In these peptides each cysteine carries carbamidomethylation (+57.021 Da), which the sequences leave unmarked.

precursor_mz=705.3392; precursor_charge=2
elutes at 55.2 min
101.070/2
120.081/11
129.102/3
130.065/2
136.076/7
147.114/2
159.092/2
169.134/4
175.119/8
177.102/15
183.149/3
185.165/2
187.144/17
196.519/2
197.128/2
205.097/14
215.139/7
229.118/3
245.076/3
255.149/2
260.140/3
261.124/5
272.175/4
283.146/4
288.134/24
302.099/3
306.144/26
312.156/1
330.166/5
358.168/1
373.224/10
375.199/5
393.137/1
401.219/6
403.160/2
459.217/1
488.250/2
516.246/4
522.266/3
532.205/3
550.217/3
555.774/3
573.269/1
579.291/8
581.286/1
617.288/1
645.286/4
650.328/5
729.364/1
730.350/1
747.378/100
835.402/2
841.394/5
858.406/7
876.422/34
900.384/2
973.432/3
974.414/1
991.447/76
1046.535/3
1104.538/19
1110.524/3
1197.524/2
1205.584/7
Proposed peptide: GFTIDEPAGFAER
How sure: 0.99
Modified residues: none
Molecular formula: C63H92N16O21
Error: +1.1 ppm
Share of listed intensity explained: 82%
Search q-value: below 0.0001
Protein: Histidine kinase/HSP90-like ATPase domain-containing protein (SMACR_04445, A0A8S8ZWW4)
Protein's organism: Sordaria macrospora
Observed mass: 1408.664 Da
Termini: one end was not made by the enzyme
Order not shown by the fragments: G1-F2, A11-E12
Fragment matches: 175.119 y1, 375.199 y3, 522.266 y4, 579.291 y5, 650.328 y6, 747.378 y7, 876.422 y8, 991.447 y9, 1104.538 y10, 1205.584 y11, 205.097 b2, 306.144 b3, 358.168 y3-NH3, 729.364 y7-H2O, 730.350 y7-NH3, 858.406 y8-H2O, 973.432 y9-H2O, 974.414 y9-NH3, 288.134 b3-H2O, 401.219 b4-H2O, 516.246 b5-H2O, 645.286 b6-H2O, 177.102 a2, 187.144 TI-CO internal, 197.128 TI-H2O internal, 215.139 TI internal, 229.118 ID internal, 245.076 DE internal, 312.156 TID-H2O internal, 330.166 TID internal, 573.269 PAGFAE internal, 120.081 imm. F

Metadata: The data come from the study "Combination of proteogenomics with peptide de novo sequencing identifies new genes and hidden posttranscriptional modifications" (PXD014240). The sample was prepared from Sordaria macrospora. Sample details: strain: R19027 (wild type); genotype: wild type; genome: PRJNA391581; material: mycelium; time: 7 days; medium: BMM liquid medium; method: trypsin digestion, pH 8. Digestion of the proteins employed trypsin.